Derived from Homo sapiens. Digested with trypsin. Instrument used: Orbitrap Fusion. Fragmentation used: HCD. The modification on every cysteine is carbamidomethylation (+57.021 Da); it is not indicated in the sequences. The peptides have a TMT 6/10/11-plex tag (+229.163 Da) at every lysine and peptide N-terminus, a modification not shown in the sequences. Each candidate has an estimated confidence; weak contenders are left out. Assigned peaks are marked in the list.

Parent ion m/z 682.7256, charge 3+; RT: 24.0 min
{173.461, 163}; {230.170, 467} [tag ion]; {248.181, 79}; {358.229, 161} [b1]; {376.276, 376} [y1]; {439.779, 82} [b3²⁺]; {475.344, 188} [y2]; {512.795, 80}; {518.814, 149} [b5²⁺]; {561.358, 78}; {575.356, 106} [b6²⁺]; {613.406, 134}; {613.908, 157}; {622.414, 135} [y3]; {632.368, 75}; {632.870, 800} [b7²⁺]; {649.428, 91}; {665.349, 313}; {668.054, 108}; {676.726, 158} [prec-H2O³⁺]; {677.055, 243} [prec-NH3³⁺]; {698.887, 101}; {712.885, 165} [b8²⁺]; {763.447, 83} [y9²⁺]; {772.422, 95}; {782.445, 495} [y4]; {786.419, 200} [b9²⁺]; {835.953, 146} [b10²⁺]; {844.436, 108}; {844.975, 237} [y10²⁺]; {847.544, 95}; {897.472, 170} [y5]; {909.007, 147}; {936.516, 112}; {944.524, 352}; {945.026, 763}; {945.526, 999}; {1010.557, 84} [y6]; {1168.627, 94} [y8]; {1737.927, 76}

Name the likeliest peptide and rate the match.
QYKGTLDCFVK [almost certain]